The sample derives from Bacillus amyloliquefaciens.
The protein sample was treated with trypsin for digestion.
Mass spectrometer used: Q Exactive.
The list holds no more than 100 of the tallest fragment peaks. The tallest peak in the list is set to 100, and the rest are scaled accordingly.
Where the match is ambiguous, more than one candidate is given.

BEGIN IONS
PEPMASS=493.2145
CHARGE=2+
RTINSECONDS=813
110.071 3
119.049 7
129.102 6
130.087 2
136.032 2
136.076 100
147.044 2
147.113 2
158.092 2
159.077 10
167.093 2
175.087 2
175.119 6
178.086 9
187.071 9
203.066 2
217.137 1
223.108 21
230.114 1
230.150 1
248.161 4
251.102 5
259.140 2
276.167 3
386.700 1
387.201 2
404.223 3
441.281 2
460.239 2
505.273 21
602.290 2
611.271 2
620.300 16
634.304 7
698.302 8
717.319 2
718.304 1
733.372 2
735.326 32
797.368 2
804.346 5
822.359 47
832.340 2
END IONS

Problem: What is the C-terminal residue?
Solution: R = arginine.

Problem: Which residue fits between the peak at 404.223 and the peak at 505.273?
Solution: The residue mass of threonine (T) is 101.048, which matches the gap of 101.050.

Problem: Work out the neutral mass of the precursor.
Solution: Applying (m/z − 1.00728) × 2 yields 984.414 Da.

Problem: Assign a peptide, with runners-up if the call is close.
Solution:
1. YSDDTQTR: almost certain, 99%

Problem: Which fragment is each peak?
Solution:
Imm-Y 136.08
y1-NH3 158.09
y1 175.12
internal-SD 203.07
a2 223.11
internal-TQ 230.11
b2 251.10
y2-NH3 259.14
y2 276.17
y3-NH3 387.20
y3 404.22
y4 505.27
y5-H2O 602.29
y5 620.30
y6-H2O 717.32
y6-NH3 718.30
y6 735.33
y7-H2O 804.35
y7 822.36

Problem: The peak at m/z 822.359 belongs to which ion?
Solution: The peak at m/z 822.359 is y7: the last 7 residues (SDDTQTR), charge 1+.

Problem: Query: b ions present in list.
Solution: b2.